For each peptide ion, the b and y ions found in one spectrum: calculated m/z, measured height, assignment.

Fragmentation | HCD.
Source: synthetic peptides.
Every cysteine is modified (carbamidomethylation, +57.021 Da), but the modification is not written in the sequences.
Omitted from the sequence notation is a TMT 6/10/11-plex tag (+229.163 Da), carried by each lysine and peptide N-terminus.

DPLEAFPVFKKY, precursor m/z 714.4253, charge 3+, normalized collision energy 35
345.197 999 b(1)
442.250 40 b(2)
448.802 40 y(3)++
522.336 130 y(4)++
539.339 110 y(2)
555.334 100 b(3)
620.397 539 y(6)++
684.377 260 b(4)
693.931 150 y(7)++
729.450 150 y(8)++
755.414 340 b(5)
793.971 90 y(9)++
801.968 60 b(10)++
850.513 50 y(10)++
896.597 60 y(3)
899.039 490 y(11)++
902.482 240 b(6)
999.535 10 b(7)
1043.665 110 y(4)
1098.603 20 b(8)
1142.734 40 y(5)
1239.786 240 y(6)
1386.855 30 y(7)
1457.892 20 y(8)

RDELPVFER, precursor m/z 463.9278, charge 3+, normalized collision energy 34
175.119 470 y(1)
193.639 50 b(1)++
226.119 20 y(3)++
251.153 460 b(2)++
304.162 30 y(2)
315.674 999 b(3)++
324.179 270 y(5)++
372.216 290 b(4)++
420.742 310 b(5)++
451.230 250 y(3)
470.277 440 b(6)++
501.298 30 b(2)
543.811 200 b(7)++
550.298 160 y(4)
608.332 200 b(8)++
630.341 70 b(3)
647.351 480 y(5)
743.425 50 b(4)
760.435 90 y(6)
889.478 50 y(7)
939.546 30 b(6)
1004.505 10 y(8)

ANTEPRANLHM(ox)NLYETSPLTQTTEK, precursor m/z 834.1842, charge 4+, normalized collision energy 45
301.207 220 b(1)
376.276 949 y(1)
415.250 140 b(2)
445.244 160 b(10)+++
449.751 70 b(6)++
494.256 270 b(11)+++
505.318 579 y(2)
516.298 150 b(3)
532.270 509 b(12)+++
542.291 220 b(8)++
569.965 100 b(13)+++
598.833 799 b(9)++
606.366 769 y(3)
617.348 200 y(9)++
624.319 40 b(14)+++
645.341 999 b(4)
667.362 759 b(10)++
667.872 380 y(10)++
707.414 769 y(4)
740.880 70 b(11)++
797.901 170 b(12)++
835.472 210 y(5)
854.444 140 b(13)++
935.975 50 b(14)++
936.520 290 y(6)
1083.574 50 b(8)
1146.657 80 y(8)
1196.658 70 b(9)
1333.717 50 b(10)

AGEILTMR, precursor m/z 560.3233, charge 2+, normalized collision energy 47
175.119 609 y(1)
301.207 100 b(1)
306.159 110 y(2)
358.229 110 b(2)
407.207 70 y(3)
410.223 10 y(7)++
487.271 999 b(3)
520.291 50 y(4)
600.355 500 b(4)
633.375 100 y(5)
713.440 140 b(5)
814.487 30 b(6)
819.439 50 y(7)

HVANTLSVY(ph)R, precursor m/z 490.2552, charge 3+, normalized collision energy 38
175.119 170 y(1)
184.118 40 b(1)++
233.652 120 b(2)++
259.112 20 y(3)++
269.171 130 b(3)++
326.192 310 b(4)++
367.229 759 b(1)
376.716 80 b(5)++
418.149 130 y(2)
466.298 330 b(2)
517.217 170 y(3)
537.335 280 b(3)
604.249 999 y(4)
651.378 220 b(4)
717.333 200 y(5)
752.425 60 b(5)
818.381 80 y(6)

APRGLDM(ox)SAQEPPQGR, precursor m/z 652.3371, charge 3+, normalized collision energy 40
175.119 130 y(1)
229.130 20 y(4)++
232.140 50 y(2)
277.656 80 y(5)++
277.684 60 b(3)++
301.207 110 b(1)
306.195 30 b(4)++
360.199 20 y(3)
362.737 20 b(5)++
420.250 659 b(6)++
457.252 140 y(4)
493.768 10 b(7)++
537.284 210 b(8)++
554.305 999 y(5)
572.803 50 b(9)++
636.832 80 b(10)++
683.347 100 y(6)
701.353 90 b(11)++
811.406 90 y(7)
839.494 50 b(6)
882.443 150 y(8)
969.475 110 y(9)
1116.510 10 y(10)

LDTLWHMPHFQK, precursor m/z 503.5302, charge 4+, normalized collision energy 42
326.205 30 y(3)++
343.254 190 b(1)
376.276 639 y(1)
385.209 40 y(7)+++
394.734 509 y(4)++
443.261 290 y(5)++
458.281 999 b(2)
498.279 170 b(6)++
504.334 739 y(2)
508.781 60 y(6)++
559.329 959 b(3)
563.799 40 b(7)++
577.311 30 y(7)++
651.403 639 y(3)
672.413 529 b(4)
680.855 20 b(9)++
788.462 130 y(4)
858.492 230 b(5)
885.514 370 y(5)
995.551 60 b(6)
1016.555 30 y(6)
1126.592 10 b(7)

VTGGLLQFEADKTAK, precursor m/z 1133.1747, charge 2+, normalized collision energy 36
329.239 619 b(1)
376.276 420 y(1)
430.286 270 b(2)
447.313 190 y(2)
487.308 140 b(3)
544.329 350 b(4)
548.361 200 y(3)
610.866 20 y(7)++
657.413 589 b(5)
684.400 40 y(8)++
770.497 470 b(6)
804.972 70 y(10)++
859.498 100 b(12)++
890.024 60 y(12)++
898.556 430 b(7)
905.618 999 y(4)
910.022 130 b(13)++
918.535 80 y(13)++
945.540 110 b(14)++
969.059 250 y(14)++
1020.645 190 y(5)
1045.624 200 b(8)
1091.682 340 y(6)
1174.667 260 b(9)
1220.725 260 y(7)
1245.704 90 b(10)
1360.731 500 b(11)
1367.793 350 y(8)
1495.852 180 y(9)
1608.936 160 y(10)
1717.989 40 b(12)
1779.042 40 y(12)
1819.037 30 b(13)
1836.063 70 y(13)
1937.111 150 y(14)

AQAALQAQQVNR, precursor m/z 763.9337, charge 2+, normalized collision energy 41
175.119 390 y(1)
289.162 100 y(2)
301.207 559 b(1)
388.230 90 y(3)
429.266 579 b(2)
500.303 549 b(3)
516.289 110 y(4)
571.340 999 b(4)
644.347 80 y(5)
684.424 559 b(5)
715.385 160 y(6)
812.483 450 b(6)
843.443 160 y(7)
883.520 250 b(7)
956.527 180 y(8)
1011.578 150 b(8)
1027.564 220 y(9)
1098.601 240 y(10)
1139.637 50 b(9)
1226.660 200 y(11)
1238.705 20 b(10)

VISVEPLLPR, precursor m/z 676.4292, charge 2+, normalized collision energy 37
175.119 140 y(1)
272.172 320 y(2)
329.239 689 b(1)
385.256 70 y(3)
442.323 310 b(2)
529.355 290 b(3)
595.393 999 y(5)
628.423 270 b(4)
724.435 90 y(6)
757.466 999 b(5)
823.504 90 y(7)
854.518 110 b(6)
910.536 420 y(8)
967.603 330 b(7)
1023.620 639 y(9)
1080.687 130 b(8)

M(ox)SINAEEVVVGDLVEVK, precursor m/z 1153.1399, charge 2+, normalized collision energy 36
376.276 999 y(1)
377.206 90 b(1)
464.238 80 b(2)
475.344 589 y(2)
577.322 110 b(3)
604.387 689 y(3)
703.455 120 y(4)
816.539 679 y(5)
891.444 90 b(6)
931.566 100 y(6)
988.588 769 y(7)
1020.487 250 b(7)
1087.656 579 y(8)
1119.555 250 b(8)
1186.724 440 y(9)
1285.793 250 y(10)
1414.835 90 y(11)
1543.878 230 y(12)
1728.958 100 y(14)
1929.074 100 y(16)

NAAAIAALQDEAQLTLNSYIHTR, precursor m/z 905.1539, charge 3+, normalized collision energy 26
175.119 150 y(1)
276.167 360 y(2)
413.226 659 y(3)
486.287 160 b(3)
526.310 280 y(4)
552.793 180 y(9)++
557.324 220 b(4)
670.409 639 b(5)
673.365 250 y(11)++
689.373 150 y(5)
708.883 170 y(12)++
741.446 549 b(6)
773.405 220 y(13)++
776.405 240 y(6)
812.483 999 b(7)
890.448 879 y(7)
894.947 130 y(15)++
925.567 779 b(8)
1003.532 470 y(8)
1053.625 340 b(9)
1104.580 889 y(9)
1168.652 180 b(10)
1217.664 420 y(10)
1219.647 120 b(21)++
1270.171 100 b(22)++
1297.695 110 b(11)
1345.722 210 y(11)
1368.732 180 b(12)
1416.759 130 y(12)

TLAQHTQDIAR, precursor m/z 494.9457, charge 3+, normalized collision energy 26
175.119 160 y(1)
246.156 40 y(2)
331.218 30 b(1)
352.190 40 y(6)++
359.240 330 y(3)
390.732 509 b(5)++
420.720 360 y(7)++
441.256 420 b(6)++
444.302 140 b(2)
474.267 260 y(4)
484.749 20 y(8)++
505.285 90 b(7)++
515.339 370 b(3)
520.268 10 y(9)++
562.799 380 b(8)++
576.810 20 y(10)++
602.326 599 y(5)
619.341 90 b(9)++
643.398 999 b(4)
654.859 100 b(10)++
703.373 909 y(6)
780.457 70 b(5)
840.432 190 y(7)

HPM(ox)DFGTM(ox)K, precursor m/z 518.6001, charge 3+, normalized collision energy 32
184.118 10 b(1)++
232.645 40 b(2)++
262.159 90 y(2)++
306.162 180 b(3)++
312.683 130 y(3)++
341.194 50 y(4)++
363.676 869 b(4)++
367.229 999 b(1)
376.276 380 y(1)
414.728 50 y(5)++
437.210 130 b(5)++
465.721 200 b(6)++
516.245 30 b(7)++
523.311 320 y(2)
545.759 10 y(7)++
594.286 160 y(8)++
611.317 40 b(3)
624.359 170 y(3)
681.380 420 y(4)
726.344 170 b(4)
828.449 70 y(5)
873.413 70 b(5)
930.434 60 b(6)
943.476 70 y(6)
1031.482 10 b(7)